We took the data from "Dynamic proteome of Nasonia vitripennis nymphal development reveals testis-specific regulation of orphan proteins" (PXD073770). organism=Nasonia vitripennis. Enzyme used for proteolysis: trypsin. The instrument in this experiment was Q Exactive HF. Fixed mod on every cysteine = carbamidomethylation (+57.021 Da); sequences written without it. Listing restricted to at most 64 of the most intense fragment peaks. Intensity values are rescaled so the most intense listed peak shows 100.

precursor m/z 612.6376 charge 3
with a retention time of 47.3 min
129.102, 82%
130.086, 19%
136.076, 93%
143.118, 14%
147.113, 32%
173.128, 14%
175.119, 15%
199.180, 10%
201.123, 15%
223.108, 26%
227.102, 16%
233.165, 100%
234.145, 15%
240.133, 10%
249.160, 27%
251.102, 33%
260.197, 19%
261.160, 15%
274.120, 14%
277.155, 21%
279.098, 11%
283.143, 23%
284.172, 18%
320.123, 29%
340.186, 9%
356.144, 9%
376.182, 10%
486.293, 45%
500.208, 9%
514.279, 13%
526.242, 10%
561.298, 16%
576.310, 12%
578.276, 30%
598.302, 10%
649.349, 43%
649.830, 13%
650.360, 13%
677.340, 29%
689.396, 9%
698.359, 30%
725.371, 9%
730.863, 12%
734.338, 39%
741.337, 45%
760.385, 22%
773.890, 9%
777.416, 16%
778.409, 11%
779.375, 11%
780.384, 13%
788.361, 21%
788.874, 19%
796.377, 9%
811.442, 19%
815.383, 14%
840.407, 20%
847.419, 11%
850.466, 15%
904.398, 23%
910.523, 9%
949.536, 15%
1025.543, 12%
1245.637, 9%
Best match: FIDYGNTDVIHNNVSK (99%)
Theoretical neutral mass: 1834.8850 Da
Precursor error: +3.3 ppm
Share of listed intensity explained: 36%
Assignments: a2 (233.165), imm(Y) (136.076), y1-H2O (129.102), y1 (147.113), y6 (698.359), y14++ (788.361), y7 (811.442), y1-NH3 (130.086), y5 (561.298), y2 (234.145), b2 (261.160), y9 (1025.543), y13++ (730.863), y14-H2O++ (779.375), b3 (376.182), y8 (910.523)